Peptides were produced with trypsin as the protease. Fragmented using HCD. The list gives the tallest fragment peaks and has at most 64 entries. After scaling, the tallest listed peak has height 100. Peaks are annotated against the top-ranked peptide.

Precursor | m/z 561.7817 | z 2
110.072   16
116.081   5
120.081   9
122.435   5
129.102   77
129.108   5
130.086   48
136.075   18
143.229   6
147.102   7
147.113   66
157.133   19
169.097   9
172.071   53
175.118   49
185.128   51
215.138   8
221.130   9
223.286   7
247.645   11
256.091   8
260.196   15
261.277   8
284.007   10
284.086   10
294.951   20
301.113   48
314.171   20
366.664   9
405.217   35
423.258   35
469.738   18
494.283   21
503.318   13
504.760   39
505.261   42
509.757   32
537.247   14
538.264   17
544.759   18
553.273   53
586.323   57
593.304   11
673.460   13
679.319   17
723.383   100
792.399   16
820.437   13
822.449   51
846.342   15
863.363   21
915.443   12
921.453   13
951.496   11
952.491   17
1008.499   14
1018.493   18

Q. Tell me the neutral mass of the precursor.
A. The expression (m/z − 1.00728) × 2 evaluates to 1121.549 Da.

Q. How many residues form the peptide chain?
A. Length: 9 residues.

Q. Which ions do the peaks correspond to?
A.
| m/z | ion |
|---|---|
| 147.113 | y1 |
| 260.196 | y2 |
| 423.258 | y3 |
| 586.323 | y4 |
| 723.383 | y5 |
| 822.449 | y6 |
| 951.496 | y7 |
| 504.760 | y8^2 |
| 172.071 | b2 |
| 301.113 | b3 |
| 537.247 | b5 |
| 863.363 | b7 |
| 129.102 | y1-H2O |
| 130.086 | y1-NH3 |
| 284.086 | b3-NH3 |
| 846.342 | b7-NH3 |
| 553.273 | prec-NH3^2 |
| 110.072 | imm H |
| 136.075 | imm Y |
| 505.261 | y8^2+i |

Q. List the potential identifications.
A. NGEVHYYLK, 99%

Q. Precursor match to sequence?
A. With a calculated m/z of 561.7826, the error comes to -1.5 ppm.

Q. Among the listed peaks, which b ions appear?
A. b2, b3, b5 and b7.

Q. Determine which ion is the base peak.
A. Ion y5 is the peak at m/z 723.383: the last 5 residues (HYYLK), charge 1+.